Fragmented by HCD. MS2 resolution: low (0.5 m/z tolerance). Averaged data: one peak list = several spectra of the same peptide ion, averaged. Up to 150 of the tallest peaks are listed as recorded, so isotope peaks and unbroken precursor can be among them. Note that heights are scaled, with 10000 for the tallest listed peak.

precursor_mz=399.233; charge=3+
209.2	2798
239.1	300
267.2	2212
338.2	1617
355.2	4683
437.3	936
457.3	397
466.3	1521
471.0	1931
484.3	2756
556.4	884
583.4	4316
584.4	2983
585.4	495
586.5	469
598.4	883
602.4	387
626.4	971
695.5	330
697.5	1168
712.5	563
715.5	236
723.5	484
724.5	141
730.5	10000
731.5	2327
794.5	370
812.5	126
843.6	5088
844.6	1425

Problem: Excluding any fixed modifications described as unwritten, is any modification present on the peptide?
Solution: No reportable modification.

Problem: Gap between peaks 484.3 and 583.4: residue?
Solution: It works out to 99.1, which fits valine (V) (residue mass 99.1).

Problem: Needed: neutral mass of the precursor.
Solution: Neutral mass = 3 × (m/z − 1.00728) = 1194.677 Da.

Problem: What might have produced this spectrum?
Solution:
1) AIAPLFVEHAK, 0.99

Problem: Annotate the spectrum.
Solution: 730.5: y6, 843.6: y7, 355.2: y3, 583.4: y5, 484.3: y4, 731.5: y6 iso1, 471.0: y8^2, 338.2: y3-NH3 or y9^3, 466.3: b5, 844.6: y7 iso1, 712.5: b7